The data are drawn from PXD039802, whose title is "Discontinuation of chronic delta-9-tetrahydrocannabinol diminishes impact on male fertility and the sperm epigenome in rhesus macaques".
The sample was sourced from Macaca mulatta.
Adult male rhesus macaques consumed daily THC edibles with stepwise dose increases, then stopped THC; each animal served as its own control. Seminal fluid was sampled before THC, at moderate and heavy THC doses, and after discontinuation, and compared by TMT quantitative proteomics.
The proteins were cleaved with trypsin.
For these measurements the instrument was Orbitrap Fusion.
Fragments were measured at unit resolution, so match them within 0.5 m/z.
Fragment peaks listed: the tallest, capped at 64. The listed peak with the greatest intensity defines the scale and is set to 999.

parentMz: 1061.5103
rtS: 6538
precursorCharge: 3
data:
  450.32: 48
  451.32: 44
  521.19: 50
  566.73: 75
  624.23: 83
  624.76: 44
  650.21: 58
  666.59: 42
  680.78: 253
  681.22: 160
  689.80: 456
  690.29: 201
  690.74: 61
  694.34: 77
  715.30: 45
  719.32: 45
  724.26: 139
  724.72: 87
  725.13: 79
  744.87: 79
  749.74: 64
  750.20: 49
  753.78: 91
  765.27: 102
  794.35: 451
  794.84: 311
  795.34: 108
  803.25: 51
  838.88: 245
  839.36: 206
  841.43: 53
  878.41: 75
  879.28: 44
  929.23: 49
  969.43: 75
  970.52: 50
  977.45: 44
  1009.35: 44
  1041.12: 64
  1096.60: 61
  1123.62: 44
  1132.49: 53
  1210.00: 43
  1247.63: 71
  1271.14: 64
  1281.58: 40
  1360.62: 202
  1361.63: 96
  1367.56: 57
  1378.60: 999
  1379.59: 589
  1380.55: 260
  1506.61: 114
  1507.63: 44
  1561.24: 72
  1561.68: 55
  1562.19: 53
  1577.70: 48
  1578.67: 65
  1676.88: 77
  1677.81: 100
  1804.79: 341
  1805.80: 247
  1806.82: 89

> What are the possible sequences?
[+304.2071]-NFQFQYDISSAAQPGC[+57.0215]SVLDEAFQR
Certainty: 99%

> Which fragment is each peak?
y12 (1378.60), y12 iso1 (1379.59), y12(2+) (689.80), b13 (1804.79), y12-H2O(2+) or b8(2+) (680.78), b13 iso1 (1805.80), b12(2+) (838.88), b8 (1360.62), b9(2+) (724.26), y13 (1506.61), y6 (765.27), b12 iso1 (1677.81), b8 iso1 (1361.63), y13(2+) (753.78), b7(2+) (624.23), y13-H2O(2+) (744.87), b3 (694.34), b12 (1676.88), b5 (969.43), y7 (878.41), b7 (1247.63), y5 (650.21), b4 (841.43), b6 (1132.49), y4 (521.19), b5 iso1 (970.52), y3 (450.32), y14 (1577.70), y13 iso1 (1507.63), y8 (977.45), y7 iso1 (879.28), y11 (1281.58)

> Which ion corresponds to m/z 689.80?
The ion y12(2+) gives the peak at m/z 689.80; it corresponds to the last 12 residues (PGCSVLDEAFQR), charge 2+.

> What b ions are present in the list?
b3, b4, b5, b6, b7, b8, b9, b12 and b13.